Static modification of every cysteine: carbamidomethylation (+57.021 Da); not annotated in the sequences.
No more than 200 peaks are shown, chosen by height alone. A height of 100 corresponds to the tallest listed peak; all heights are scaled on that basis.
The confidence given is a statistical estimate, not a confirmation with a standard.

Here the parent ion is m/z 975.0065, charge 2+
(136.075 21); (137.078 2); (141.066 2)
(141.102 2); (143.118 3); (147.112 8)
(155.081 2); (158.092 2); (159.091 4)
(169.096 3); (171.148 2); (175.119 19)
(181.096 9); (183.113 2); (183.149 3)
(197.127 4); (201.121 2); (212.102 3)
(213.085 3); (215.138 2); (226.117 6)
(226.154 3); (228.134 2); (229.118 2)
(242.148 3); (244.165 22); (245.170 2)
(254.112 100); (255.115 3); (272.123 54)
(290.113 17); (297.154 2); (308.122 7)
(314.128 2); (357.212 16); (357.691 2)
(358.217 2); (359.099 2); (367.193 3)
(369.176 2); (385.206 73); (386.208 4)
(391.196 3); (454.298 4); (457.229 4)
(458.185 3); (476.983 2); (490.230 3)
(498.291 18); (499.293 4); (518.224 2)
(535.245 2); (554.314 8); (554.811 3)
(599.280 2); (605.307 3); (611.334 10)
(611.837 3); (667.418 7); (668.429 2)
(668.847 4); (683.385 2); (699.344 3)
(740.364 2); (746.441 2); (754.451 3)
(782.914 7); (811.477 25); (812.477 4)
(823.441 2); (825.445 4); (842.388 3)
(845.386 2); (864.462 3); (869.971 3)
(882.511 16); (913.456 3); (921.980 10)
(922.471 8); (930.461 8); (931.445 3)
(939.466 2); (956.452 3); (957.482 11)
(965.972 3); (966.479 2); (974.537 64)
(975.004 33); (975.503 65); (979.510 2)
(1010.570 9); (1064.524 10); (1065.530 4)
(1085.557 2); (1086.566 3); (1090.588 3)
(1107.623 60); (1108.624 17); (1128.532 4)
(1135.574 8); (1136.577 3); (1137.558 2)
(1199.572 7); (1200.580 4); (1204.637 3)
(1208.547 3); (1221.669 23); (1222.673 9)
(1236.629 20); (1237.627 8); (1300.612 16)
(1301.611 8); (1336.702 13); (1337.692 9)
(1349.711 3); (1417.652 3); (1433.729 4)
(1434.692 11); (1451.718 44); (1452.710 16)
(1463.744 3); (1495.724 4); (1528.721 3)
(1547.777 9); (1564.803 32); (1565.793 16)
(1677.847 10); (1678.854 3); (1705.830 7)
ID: (ac)-TQIIDDNPQAGSGRPLPK, high, 99%
PTMs: acetylation on the N-terminus | Calculated monoisotopic mass: 1948.0014 Da | Explained intensity: 66% | Cleavages seen: 14 of 17 | Protein match: Tetratricopeptide repeat protein (PTTT1_LOCUS24095, A0A8J9TD65) | Residues: 2-19 | Precursor neutral mass: 1947.998 Da | Order taken from the database: T1-Q2, G13-R14, P15-L16
Peak annotations: 147.112 -> y1, 201.121 -> internal ID-28, 212.102 -> internal NP, 226.117 -> internal PQ, 226.154 -> y2-18, 229.118 -> internal ID, 242.148 -> internal QI, 244.165 -> y2, 245.170 -> y2 isotope, 254.112 -> b2-18, 255.115 -> b2-18 isotope, 272.123 -> b2, 297.154 -> internal PQA, 357.212 -> a3, 358.217 -> a3 isotope, 367.193 -> b3-18, 385.206 -> b3, 386.208 -> b3 isotope, 454.298 -> y4, 457.229 -> internal IIDD, 458.185 -> internal IDDN, 498.291 -> b4, 499.293 -> b4 isotope, 554.314 -> y11^2, 554.811 -> y11^2 isotope, 611.334 -> y12^2, 611.837 -> y12^2 isotope, 667.418 -> y6, 668.847 -> y13^2, 754.451 -> y7, 782.914 -> y15^2, 811.477 -> y8, 812.477 -> y8 isotope, 842.388 -> b7, 882.511 -> y9, 975.004 -> parent^2, 975.503 -> parent^2 isotope, 1010.570 -> y10, 1090.588 -> y11-17, 1107.623 -> y11, 1108.624 -> y11 isotope, 1204.637 -> y12-17, 1221.669 -> y12, 1222.673 -> y12 isotope, 1336.702 -> y13, 1433.729 -> y14-18, 1434.692 -> y14-17, 1451.718 -> y14, 1452.710 -> y14 isotope, 1495.724 -> b14, 1547.777 -> y15-17, 1564.803 -> y15, 1677.847 -> a16, 1678.854 -> a16 isotope, 1705.830 -> b16

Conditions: The sample originates from Phaeodactylum tricornutum. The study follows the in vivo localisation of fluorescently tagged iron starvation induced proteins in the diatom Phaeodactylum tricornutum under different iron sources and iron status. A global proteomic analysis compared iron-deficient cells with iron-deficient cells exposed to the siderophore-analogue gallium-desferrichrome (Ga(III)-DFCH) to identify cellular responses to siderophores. The proteins were cleaved with trypsin. Source instrument: Q Exactive Plus.